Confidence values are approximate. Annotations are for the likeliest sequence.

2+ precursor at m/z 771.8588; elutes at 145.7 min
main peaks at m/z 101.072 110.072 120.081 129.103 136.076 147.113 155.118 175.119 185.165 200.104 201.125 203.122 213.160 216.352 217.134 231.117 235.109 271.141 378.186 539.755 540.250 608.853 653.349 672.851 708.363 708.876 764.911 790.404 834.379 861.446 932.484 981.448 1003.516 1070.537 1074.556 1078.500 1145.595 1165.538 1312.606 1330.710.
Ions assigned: 101.072 (imm(Q)), 120.081 (imm(F)), 175.119 (y1+), 203.122 (a2+), 231.117 (b2+), 235.109 (internal-FS), 378.186 (b3+), 539.755 (y9++), 834.379 (y7+), 981.448 (y8+), 1078.500 (y9+), 1165.538 (y10+), 1312.606 (y11+)
Proposed sequence: VMFSPFGQIEECR (0.99)
PTMs: none
Matched intensity: 48%
Source protein: CUGBP Elav-like family member 2 (CELF2, O95319)
Location: 150-162
Organism: Homo sapiens
Neutral mass: 1541.703 Da
Residues whose order the peaks leave open: V1-M2, G7-C12

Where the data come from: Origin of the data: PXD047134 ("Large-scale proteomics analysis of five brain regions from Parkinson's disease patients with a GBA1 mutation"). Sample source (organism): Homo sapiens. Recorded for this sample: material: brain tissue; clinical group: idiopathic Parkinson's disease. Protein digestion was performed with trypsin. For these measurements the instrument was Q Exactive HF and fragmentation was done by HCD.